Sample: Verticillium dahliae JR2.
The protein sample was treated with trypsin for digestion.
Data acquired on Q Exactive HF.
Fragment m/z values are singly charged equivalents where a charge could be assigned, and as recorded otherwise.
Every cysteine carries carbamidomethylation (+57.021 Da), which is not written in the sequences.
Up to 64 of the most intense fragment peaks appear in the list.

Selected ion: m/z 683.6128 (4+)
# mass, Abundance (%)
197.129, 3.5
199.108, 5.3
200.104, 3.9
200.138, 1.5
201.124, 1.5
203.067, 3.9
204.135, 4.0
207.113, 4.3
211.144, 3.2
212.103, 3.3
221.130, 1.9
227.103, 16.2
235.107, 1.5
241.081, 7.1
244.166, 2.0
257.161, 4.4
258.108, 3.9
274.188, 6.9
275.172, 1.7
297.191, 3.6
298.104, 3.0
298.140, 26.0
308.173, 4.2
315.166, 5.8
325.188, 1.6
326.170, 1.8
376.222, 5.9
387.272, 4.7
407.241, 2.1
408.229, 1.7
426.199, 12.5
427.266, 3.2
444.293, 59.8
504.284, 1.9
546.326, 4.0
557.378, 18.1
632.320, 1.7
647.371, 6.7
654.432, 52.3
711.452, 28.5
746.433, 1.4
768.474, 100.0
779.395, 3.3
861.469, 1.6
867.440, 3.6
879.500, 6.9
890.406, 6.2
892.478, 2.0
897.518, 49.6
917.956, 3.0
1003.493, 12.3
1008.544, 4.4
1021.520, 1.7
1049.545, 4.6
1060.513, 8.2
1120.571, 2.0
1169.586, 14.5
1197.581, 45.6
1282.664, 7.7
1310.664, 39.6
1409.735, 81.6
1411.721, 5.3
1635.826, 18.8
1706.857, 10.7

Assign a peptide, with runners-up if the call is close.
FSGGSHGFLIGHIVPEAQEGGPIGLVR [very strong]

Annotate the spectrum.
768.474 (y8), 1409.735 (b14), 444.293 (y4), 654.432 (y6), 897.518 (y9), 1197.581 (b12), 1310.664 (b13), 711.452 (y7), 298.140 (internal-PEA), 1635.826 (b16), 557.378 (y5), 227.103 (internal-PE), 1169.586 (a12), 426.199 (internal-PEAQ), 1003.493 (b10), 1706.857 (b17), 1060.513 (b11), 1282.664 (a13), 879.500 (y9-H2O), 274.188 (y2), 890.406 (b9), 376.222 (y8-NH3(2+)), 199.108 (internal-PE-CO), 387.272 (y3), 257.161 (y2-NH3), 1008.544 (y10-NH3), 207.113 (a2), 308.173 (internal-IGH), 200.104 (internal-AQ), 258.108 (internal-QE), 197.129 (internal-VP), 212.103 (internal-GGP), 211.144 (internal-PI), 427.266 (y4-NH3), 917.956 (b18(2+)), 407.241 (internal-GHIV), 504.284 (y10-H2O(2+)), 326.170 (internal-VPE), 325.188 (internal-GGPI), 235.107 (b2)

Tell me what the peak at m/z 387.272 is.
m/z 387.272 = y3; the last 3 residues (LVR), charge 1+.

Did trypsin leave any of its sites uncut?
No.